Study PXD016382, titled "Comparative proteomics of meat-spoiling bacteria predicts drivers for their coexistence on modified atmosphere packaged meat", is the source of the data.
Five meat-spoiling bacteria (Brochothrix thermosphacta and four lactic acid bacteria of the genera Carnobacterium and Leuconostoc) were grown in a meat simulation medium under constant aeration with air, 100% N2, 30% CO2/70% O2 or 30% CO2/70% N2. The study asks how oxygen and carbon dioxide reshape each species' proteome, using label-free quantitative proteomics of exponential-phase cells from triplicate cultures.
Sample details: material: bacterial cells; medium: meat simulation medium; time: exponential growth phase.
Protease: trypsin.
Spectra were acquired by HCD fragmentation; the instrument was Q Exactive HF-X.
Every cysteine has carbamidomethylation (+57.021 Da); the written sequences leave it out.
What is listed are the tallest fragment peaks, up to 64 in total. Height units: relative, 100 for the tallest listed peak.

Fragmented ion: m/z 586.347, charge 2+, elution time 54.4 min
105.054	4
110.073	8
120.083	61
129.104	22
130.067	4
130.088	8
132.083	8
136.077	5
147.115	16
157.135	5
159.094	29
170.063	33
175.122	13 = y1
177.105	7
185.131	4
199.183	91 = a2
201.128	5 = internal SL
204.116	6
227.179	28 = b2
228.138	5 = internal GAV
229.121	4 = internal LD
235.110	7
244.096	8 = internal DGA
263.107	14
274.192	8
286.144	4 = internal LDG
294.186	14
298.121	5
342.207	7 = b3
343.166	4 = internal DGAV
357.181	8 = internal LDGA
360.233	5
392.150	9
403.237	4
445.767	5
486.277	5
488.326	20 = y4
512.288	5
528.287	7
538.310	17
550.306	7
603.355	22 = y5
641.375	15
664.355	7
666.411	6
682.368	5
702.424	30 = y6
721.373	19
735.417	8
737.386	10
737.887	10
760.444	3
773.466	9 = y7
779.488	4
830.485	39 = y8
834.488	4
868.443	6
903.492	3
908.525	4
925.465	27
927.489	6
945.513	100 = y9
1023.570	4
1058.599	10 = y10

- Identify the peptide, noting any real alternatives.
  LLDGAVDSLIR
Match confidence: 99%
Runners-up: none

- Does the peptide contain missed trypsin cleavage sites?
  Missed sites: 0.

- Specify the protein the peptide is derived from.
  6,7-dimethyl-8-ribityllumazine synthase (ribH, A0A1D2LNM6, Brochothrix thermosphacta), residues 30 to 40.

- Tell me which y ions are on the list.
  y1, y4, y5, y6, y7, y8, y9 and y10.

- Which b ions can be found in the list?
  b2 and b3.